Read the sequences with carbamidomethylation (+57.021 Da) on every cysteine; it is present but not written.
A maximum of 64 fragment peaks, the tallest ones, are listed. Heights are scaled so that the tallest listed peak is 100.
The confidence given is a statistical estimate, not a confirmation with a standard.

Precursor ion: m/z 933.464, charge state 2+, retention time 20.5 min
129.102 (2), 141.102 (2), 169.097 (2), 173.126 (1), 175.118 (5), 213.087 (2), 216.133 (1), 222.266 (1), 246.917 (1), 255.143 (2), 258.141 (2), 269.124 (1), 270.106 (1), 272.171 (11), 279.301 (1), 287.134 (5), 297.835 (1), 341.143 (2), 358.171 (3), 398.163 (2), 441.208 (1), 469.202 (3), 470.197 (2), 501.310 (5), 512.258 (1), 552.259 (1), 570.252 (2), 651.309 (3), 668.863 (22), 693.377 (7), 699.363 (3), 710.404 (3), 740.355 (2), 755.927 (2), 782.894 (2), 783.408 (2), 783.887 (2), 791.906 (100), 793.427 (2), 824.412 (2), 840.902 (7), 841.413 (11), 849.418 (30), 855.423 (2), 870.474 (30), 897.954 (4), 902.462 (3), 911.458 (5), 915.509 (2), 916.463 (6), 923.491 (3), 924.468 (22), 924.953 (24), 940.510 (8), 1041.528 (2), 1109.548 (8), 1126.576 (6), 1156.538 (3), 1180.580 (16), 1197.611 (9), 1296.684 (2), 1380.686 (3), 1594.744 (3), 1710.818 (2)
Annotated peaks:
ion	m/z
y15++	791.91
y16++	849.42
precursor-NH3++	924.95
precursor-H2O++	924.47
y11-NH3	1180.58
y2	272.17
y11	1197.61
y8	940.51
y10-NH3	1109.55
y16-NH3++	840.90
y6-NH3	693.38
y10	1126.58
y1	175.12
int. GQT	287.13
y17++	897.95
y6	710.40
b7-H2O	651.31
y13-NH3	1380.69
b16	1594.74
b5	469.20
y13++	699.36
y8-NH3	923.49
b12	1156.54
int. PDGQ	398.16
b6	570.25
b8	740.36
y7-NH3	824.41
y12	1296.68
b2	169.10
y2-NH3	255.14
int. PD	213.09
y15-H2O++	782.89
b4	341.14
a2	141.10
int. GQT-H2O	269.12
a5	441.21
int. PDG	270.11
Peptide: APDGQTVAGEVMGPQRPR (99%)
Molecular formula: C77H128N26O26S
Share of listed intensity explained: 73%
Backbone bonds with an ion: 12 of 17
Taxon: Homo sapiens
Neutral mass: 1864.913 Da
Order taken from the database: G9-E10, V11-M12, G13-R16

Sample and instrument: The sample was obtained from Homo sapiens. Experimental condition: run type: fraction series; strain: HEK293; material: cells; dose: 1 mg peptide; fraction: 04. The proteins underwent trypsin digestion. These are HCD spectra.